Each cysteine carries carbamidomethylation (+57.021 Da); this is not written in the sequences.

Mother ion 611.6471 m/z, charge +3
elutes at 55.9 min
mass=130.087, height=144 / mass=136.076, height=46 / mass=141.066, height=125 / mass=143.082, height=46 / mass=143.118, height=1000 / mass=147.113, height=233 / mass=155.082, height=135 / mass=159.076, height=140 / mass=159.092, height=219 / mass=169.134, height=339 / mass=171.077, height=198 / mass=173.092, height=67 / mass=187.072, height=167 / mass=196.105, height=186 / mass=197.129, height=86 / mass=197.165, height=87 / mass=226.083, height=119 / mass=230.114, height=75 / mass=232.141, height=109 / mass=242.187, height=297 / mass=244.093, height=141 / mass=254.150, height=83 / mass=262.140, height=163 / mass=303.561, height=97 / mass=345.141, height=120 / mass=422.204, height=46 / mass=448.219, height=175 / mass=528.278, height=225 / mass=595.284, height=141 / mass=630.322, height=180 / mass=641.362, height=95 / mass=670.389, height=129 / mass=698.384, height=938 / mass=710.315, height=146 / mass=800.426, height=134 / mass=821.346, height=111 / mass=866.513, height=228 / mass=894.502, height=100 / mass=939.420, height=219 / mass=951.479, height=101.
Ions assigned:
y(1): 147.113
y(2): 262.140
y(3): 448.219
y(4): 595.284
y(5): 710.315
y(7): 939.420
b(4): 528.278
b(5): 641.362
b(6): 698.384
b(8): 894.502
y(1)-NH3: 130.087
y(6)-NH3: 821.346
a(6): 670.389
a(8): 866.513
internal GPV: 254.150
internal TQD: 345.141
imm. W: 159.092
ID: LREQ[+0.9840]LGPVTQDFWDK - 85%
PTMs: deamidation on Q4; Molecular formula: C83H125N21O26; Theoretical neutral mass: 1831.9105 Da; Precursor error: +4.9 ppm; Intensity explained: 47%; Backbone bonds with an ion: 9 of 14; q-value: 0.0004; Order not fixed by the main ion series: L1-Q4, P7-V8, T9-Q10

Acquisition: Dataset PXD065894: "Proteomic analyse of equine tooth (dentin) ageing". Derived from Equus caballus. Recorded for this sample: material: dentin. The digest was prepared with trypsin. Run on Q Exactive HF.